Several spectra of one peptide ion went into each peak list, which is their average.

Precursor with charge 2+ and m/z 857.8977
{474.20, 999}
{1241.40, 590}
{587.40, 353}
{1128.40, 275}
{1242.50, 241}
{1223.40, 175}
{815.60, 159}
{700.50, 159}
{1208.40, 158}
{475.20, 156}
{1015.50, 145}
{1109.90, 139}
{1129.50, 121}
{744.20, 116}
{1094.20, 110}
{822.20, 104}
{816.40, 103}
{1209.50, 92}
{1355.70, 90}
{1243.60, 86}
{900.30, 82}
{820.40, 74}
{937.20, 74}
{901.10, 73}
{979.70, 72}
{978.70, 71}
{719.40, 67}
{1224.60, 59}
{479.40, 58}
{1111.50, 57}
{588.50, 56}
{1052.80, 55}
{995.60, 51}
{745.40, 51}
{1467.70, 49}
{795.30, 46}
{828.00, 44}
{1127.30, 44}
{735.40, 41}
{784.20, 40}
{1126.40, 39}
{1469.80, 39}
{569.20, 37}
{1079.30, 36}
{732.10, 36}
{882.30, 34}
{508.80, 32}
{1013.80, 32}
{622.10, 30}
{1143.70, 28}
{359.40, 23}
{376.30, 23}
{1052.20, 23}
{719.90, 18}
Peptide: IDMFDDYDILPETK (very high, 99%)
Mods: none | Chemical formula: C77H115N15O27S | Bond coverage: 10 of 13 | Protein: rRNA biogenesis protein rrp5 (rrp5, O74835) | Species: Schizosaccharomyces pombe | Order not shown by the fragments: I1-D2, P11-E12, T13-K14
Fragment annotation: 474.20 is y4, 1241.40 is b10, 587.40 is y5, 1128.40 is b9, 1242.50 is b10 isotope, 1223.40 is b10-18, 815.60 is y7, 700.50 is y6, 1208.40 is y10, 475.20 is y4 isotope, 1015.50 is b8, 1129.50 is b9 isotope, 744.20 is y12^2+, 816.40 is y7 isotope, 1209.50 is y10 isotope, 1355.70 is y11, 900.30 is b7, 978.70 is y8, 719.40 is b6-18, 1224.60 is b10-18 isotope, 479.40 is a4, 588.50 is y5 isotope, 1467.70 is b12, 1469.80 is y12-17, 569.20 is y5-18, 882.30 is b7-18, 622.10 is b5

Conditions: Source organism: Schizosaccharomyces pombe. The data were collected using CID fragmentation. The fragment scans are low resolution (about ±0.5 m/z).